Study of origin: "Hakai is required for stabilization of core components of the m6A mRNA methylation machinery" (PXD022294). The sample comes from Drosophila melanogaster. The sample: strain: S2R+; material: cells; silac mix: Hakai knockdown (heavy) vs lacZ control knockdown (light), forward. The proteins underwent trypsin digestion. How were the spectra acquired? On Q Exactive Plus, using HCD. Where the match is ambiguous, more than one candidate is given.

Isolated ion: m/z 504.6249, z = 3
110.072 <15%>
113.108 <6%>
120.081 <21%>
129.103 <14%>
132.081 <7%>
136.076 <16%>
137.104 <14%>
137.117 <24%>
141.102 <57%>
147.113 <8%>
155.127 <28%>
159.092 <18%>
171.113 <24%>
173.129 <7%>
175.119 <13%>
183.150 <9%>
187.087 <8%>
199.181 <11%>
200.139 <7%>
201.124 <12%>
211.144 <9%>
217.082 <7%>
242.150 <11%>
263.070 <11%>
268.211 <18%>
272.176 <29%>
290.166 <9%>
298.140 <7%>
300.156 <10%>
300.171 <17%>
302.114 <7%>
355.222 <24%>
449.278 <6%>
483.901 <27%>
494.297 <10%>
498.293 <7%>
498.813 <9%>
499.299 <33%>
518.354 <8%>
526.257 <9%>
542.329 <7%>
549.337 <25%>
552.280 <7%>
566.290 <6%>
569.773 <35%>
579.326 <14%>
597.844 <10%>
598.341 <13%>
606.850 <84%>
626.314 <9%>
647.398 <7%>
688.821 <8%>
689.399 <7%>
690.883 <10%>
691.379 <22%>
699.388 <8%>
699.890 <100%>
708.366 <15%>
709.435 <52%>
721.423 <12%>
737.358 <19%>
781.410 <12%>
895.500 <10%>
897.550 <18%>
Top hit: IWDTVNK[+8.0142]EHLLK[+8.0142], very strong, 99%
Mods: a heavy SILAC label on K7 and a heavy SILAC label on K12; Monoisotopic mass: 1510.8479 Da; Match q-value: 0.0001; Observed mass: 1510.853 Da; Residues whose order the peaks leave open: N6-K7
Assigned peaks: 155.13 y1 +K[+8.0142], 268.21 y2 +L, 518.35 y4 +HL, 647.40 y5 +E, 897.55 y7 +NK[+8.0142], 449.28 y7²⁺, 498.81 y8²⁺ +V, 549.34 y9²⁺ +T, 606.85 y10²⁺ +D, 699.89 y11²⁺ +W, 300.17 b2 +IW, 566.29 b9²⁺, 137.12 y1-H2O, 597.84 y10-H2O²⁺, 598.34 y10-NH3²⁺, 690.88 y11-H2O²⁺, 691.38 y11-NH3²⁺, 272.18 a2, 173.13 int. TV-CO, 201.12 int. TV, 217.08 int. DT, 302.11 int. WD, 110.07 Imm-H, 159.09 Imm-W